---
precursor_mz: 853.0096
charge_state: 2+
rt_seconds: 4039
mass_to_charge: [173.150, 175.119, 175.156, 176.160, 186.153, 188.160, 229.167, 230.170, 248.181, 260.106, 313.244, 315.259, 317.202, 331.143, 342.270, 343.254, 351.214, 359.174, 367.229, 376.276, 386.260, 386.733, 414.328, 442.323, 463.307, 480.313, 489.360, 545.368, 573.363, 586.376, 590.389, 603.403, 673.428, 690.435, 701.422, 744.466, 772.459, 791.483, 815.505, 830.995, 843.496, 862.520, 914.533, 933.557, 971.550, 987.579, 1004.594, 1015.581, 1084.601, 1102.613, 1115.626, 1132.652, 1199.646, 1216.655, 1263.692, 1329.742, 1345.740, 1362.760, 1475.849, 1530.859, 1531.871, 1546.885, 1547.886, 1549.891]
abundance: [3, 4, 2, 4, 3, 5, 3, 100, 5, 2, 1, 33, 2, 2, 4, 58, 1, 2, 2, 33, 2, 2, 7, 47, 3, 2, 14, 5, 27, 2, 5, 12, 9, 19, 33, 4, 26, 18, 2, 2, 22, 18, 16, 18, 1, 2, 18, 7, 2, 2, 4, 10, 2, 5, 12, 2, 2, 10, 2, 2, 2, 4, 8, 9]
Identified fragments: 376.276: y1 +K[TMT6plex], 489.360: y2 +L, 603.403: y3 +N, 690.435: y4 +S, 791.483: y5 +T, 862.520: y6 +A, 933.557: y7 +A, 1004.594: y8 +A, 1132.652: y9 +Q, 1263.692: y10 +M, 1362.760: y11 +V, 343.254: b1 +[TMT6plex]-I, 442.323: b2 +V, 573.363: b3 +M, 701.422: b4 +Q, 772.459: b5 +A, 843.496: b6 +A, 914.533: b7 +A, 1015.581: b8 +T, 1102.613: b9 +S, 1216.655: b10 +N, 1329.742: b11 +L, 586.376: y3-NH3, 1115.626: y9-NH3, 1345.740: y11-NH3, 1084.601: b9-H2O, 315.259: a1, 414.328: a2, 545.368: a3, 673.428: a4, 744.466: a5, 815.505: a6, 260.106: internal MQ, 331.143: internal MQA, 359.174: internal VMQ, 230.170: intact tag
Best candidate: [TMT6plex]-IVMQAAATSNLK[TMT6plex]
Probability: 99%
Modifications: a TMT 6/10/11-plex tag on the N-terminus and a TMT 6/10/11-plex tag on K12; Monoisotopic mass: 1704.0010 Da; Intensity explained: 88%; Bonds covered: 11 of 11; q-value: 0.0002; Precursor neutral mass: 1704.005 Da

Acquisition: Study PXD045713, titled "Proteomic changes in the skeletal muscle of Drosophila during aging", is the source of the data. Organism: Drosophila melanogaster. Sample details: run type: fraction series; strain: w1118; material: thorax (skeletal muscle), male; mixed conditions: age 1 week and 8 weeks; fraction: 15. Proteins were proteolysed with trypsin. MS/MS on Orbitrap Fusion, fragmentation by HCD.